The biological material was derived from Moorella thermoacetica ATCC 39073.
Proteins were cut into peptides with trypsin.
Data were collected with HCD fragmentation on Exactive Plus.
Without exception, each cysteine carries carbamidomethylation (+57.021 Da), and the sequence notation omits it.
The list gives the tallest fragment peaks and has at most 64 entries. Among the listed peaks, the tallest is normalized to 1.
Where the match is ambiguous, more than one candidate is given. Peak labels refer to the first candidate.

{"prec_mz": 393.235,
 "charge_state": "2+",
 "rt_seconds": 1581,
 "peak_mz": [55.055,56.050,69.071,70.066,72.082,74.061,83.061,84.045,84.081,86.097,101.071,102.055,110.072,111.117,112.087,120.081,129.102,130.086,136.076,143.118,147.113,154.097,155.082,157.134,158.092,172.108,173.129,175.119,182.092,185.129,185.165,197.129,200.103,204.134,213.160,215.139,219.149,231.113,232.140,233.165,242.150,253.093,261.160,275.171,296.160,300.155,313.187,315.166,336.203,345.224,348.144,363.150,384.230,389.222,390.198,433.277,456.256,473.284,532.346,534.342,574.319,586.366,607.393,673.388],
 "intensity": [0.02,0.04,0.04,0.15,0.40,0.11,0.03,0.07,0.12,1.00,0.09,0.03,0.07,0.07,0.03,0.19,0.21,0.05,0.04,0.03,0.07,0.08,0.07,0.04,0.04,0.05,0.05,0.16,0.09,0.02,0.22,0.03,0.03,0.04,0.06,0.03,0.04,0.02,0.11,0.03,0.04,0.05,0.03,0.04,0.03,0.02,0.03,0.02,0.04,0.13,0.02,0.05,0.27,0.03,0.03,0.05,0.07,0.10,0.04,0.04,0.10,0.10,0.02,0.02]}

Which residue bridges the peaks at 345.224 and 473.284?
Gap: 128.060 | Match: glutamine (Q) | Residue mass: 128.059

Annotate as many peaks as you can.
y1 +R 175.119; y2 +G 232.140; y3 +L 345.224; y4 +Q 473.284; y5 +L 586.366; b2 +QA 200.103; b3 +L 313.187; y1-NH3 158.092; y4-NH3 456.256; b2-H2O 182.092; b3-NH3 296.160; a1 101.071; a2 172.108; parent-H2O++ 384.230; internal AL-CO 157.134; internal AL 185.129; internal LQ 242.150; Q-NH3 immonium 84.045; L/I immonium 86.097; R-NH3 immonium 112.087

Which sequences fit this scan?
QALQLGR, probability 0.99

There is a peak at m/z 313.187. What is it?
At m/z 313.187 the ion is b3, which denotes the first 3 residues (QAL), charge 1+.

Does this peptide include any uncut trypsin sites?
It has none.

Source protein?
Phage shock protein A, PspA (Moth_0716, Q2RKK5), residues 77 to 83 (not unique: other genes encoding it, 1).